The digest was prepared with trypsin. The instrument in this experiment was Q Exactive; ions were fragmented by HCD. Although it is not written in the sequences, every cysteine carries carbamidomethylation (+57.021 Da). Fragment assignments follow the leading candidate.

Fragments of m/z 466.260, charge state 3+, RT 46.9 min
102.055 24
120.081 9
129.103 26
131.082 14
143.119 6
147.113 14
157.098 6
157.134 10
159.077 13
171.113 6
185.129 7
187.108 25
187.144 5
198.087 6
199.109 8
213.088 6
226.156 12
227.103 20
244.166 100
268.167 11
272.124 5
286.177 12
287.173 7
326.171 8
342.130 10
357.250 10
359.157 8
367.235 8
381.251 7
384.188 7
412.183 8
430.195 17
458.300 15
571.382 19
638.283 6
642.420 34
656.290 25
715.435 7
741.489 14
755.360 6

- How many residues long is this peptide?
  Number of residues: 14.

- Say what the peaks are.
  147.113: y1+; 244.166: y2+; 357.250: y3+; 458.300: y4+; 571.382: y5+; 642.420: y6+; 741.489: y7+; 159.077: b2+; 430.195: b5+; 656.290: b7+; 755.360: b8+; 129.103: y1-H2O+; 226.156: y2-H2O+; 198.087: b3-H2O+; 412.183: b5-H2O+; 638.283: b7-H2O+; 131.082: a2+; 143.119: internal VA-CO; 157.098: internal GV; 157.134: internal AL-CO; 171.113: internal VA; 185.129: internal AL; 199.109: internal PE-CO; 213.088: internal DP; 227.103: internal PE; 268.167: internal ALT-H2O; 272.124: internal GVD; 286.177: internal ALT; 326.171: internal PEV; 342.130: internal DPE; 359.157: internal SGVD; 102.055: E immonium

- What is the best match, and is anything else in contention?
  1) ASGVDPEVALTIPK (0.99)